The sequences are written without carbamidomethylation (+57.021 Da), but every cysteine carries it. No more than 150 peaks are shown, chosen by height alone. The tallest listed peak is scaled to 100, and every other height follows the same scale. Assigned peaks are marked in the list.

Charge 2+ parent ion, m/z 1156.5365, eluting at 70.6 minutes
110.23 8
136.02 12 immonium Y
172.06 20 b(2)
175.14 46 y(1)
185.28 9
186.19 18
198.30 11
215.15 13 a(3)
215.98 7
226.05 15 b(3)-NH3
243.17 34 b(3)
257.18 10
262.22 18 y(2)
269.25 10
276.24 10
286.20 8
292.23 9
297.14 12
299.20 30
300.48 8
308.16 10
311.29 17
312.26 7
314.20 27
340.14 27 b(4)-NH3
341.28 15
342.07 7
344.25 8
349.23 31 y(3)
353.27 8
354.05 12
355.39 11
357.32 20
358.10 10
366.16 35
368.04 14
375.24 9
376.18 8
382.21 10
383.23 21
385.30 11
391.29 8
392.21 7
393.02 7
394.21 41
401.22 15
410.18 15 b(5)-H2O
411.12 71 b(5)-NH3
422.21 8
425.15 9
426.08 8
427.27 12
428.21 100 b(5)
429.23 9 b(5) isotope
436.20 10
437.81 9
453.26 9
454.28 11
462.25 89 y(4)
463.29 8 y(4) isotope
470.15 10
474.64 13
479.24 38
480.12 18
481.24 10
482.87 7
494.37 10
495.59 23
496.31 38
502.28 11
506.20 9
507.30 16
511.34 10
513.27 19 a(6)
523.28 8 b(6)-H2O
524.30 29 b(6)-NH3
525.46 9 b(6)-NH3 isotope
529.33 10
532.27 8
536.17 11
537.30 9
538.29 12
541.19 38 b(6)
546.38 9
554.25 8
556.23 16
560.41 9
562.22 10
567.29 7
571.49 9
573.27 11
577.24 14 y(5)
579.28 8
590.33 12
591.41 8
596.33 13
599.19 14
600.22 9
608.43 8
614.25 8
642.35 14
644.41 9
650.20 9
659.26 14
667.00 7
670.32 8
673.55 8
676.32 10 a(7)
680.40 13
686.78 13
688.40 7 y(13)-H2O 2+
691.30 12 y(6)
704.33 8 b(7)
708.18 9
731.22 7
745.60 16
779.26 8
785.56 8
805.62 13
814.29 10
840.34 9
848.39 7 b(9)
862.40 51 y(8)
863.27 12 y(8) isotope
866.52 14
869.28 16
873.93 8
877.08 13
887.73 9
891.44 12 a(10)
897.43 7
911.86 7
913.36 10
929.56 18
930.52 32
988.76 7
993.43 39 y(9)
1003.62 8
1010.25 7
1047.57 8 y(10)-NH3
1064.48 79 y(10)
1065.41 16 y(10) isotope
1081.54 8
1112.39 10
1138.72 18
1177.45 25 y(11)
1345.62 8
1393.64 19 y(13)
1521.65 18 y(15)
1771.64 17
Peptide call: NGANAIYSGASEIAMGNNDLSSR (confidence 99%)
Calculated mass: 2311.0499 Da; Precursor mass error: +3.7 ppm; Bonds covered: 18 of 22; Observed mass: 2311.058 Da; Order taken from the database: N1-G2, N4-A5, S11-E12, G16-N17

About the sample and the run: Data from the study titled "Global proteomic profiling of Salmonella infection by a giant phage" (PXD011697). The specimen is from Salmonella phage SPN3US. Cleavage enzyme: trypsin. Source instrument: Orbitrap Fusion Lumos. Fragment tolerance: 0.5 m/z.